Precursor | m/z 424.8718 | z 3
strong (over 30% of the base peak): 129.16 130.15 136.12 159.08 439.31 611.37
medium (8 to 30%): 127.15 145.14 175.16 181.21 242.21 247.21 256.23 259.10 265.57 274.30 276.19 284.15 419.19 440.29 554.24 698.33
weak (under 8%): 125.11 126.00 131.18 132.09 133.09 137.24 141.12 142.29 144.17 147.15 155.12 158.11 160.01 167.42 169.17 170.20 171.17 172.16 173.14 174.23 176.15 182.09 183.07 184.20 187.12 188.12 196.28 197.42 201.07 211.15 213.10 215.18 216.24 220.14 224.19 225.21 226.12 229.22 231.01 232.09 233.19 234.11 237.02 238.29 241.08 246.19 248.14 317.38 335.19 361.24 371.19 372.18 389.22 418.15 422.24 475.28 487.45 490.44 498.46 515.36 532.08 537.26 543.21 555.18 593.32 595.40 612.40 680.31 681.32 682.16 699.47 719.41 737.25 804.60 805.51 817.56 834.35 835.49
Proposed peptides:
1. KYPWSGDYTR (confidence 99%)
Modified residues: none | Elemental formula: C59H81N15O17 | Monoisotopic mass: 1271.5935 Da | Order not shown by the fragments: K1-P3
Fragment matches:
- 439.31: y3
- 611.37: y5
- 136.12: Imm-Y
- 159.08: Imm-W
- 276.19: y2
- 698.33: y6
- 175.16: y1
- 259.10: y2-NH3
- 554.24: y4
- 419.19: precursor-H2O+++
- 440.29: y3 iso1
- 612.40: y5 iso1
- 371.19: b3-H2O
- 422.24: y3-NH3
- 834.35: b7
- 555.18: y4 iso1
- 389.22: b3
- 835.49: b7 iso1
- 699.47: y6 iso1
- 361.24: a3
- 719.41: b6

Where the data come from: The specimen is from Flavobacterium sp. 316. Digestion of the proteins employed trypsin. Analysis was carried out on Orbitrap Fusion ETD. Fragments were measured at unit resolution, so match them within 0.5 m/z.